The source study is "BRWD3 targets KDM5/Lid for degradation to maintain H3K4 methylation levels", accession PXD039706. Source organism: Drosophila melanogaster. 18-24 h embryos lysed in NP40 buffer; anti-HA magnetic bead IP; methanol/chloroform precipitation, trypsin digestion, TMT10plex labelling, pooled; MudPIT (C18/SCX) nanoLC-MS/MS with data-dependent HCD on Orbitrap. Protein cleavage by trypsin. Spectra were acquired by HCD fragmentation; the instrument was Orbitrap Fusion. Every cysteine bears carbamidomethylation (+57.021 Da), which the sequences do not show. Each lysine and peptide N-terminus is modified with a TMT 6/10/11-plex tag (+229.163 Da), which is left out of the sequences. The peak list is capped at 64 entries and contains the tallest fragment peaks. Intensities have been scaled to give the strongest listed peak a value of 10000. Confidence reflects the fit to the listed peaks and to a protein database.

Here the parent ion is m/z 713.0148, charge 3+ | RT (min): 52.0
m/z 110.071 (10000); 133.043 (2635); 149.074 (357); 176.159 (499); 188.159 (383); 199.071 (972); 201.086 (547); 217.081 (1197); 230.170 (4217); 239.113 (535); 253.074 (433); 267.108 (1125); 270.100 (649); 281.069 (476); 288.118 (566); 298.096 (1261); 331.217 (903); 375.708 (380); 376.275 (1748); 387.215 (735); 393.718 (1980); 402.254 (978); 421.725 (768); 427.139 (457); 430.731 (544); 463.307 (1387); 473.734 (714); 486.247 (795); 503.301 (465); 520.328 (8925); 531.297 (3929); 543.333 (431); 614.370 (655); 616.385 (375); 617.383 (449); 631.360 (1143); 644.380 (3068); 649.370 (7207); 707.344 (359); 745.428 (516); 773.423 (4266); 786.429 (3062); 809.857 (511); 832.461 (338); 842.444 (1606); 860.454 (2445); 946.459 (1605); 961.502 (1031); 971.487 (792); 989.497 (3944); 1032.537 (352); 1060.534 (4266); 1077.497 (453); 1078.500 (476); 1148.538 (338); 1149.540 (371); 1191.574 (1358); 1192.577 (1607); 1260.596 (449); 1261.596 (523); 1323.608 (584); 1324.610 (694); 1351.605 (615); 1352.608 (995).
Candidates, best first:
1. TAELESEAMCHEGSK, almost certain, 99%
Chemical formula: C82[13C]8H147N21[15N]2O32S2; Error: -0.3 ppm; Matched intensity: 91%; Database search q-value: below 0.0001; Protein: Coronin (coro, A0A0B4KEJ7); Species: Drosophila melanogaster; Observed mass: 2136.023 Da; Stretches of unproven order: none
Assigned peaks: 376.275 = y1; 463.307 = y2; 520.328 = y3; 649.370 = y4; 786.429 = y5; 393.718 = y5^2+; 946.459 = y6; 473.734 = y6^2+; 1077.497 = y7; 1148.538 = y8; 331.217 = b1; 402.254 = b2; 531.297 = b3; 644.380 = b4; 773.423 = b5; 860.454 = b6; 989.497 = b7; 1060.534 = b8; 1191.574 = b9; 1351.605 = b10; 631.360 = y4-18; 842.444 = b6-18; 971.487 = b7-18; 503.301 = a3; 616.385 = a4; 745.428 = a5; 832.461 = a6; 961.502 = a7; 1032.537 = a8; 1323.608 = a10; 707.344 = p-17^3+; 199.071 = int ES-18; 201.086 = int AE; 217.081 = int ES; 239.113 = int HE-28; 267.108 = int HE; 270.100 = int CH-28; 288.118 = int SEA; 298.096 = int CH; 427.139 = int CHE; 110.071 = Imm-H; 133.043 = Imm-C(cam); 230.170 = cleaved tag; 1078.500 = y7 iso1; 1149.540 = y8 iso1; 1192.577 = b9 iso1; 1324.610 = a10 iso1; 1352.608 = b10 iso1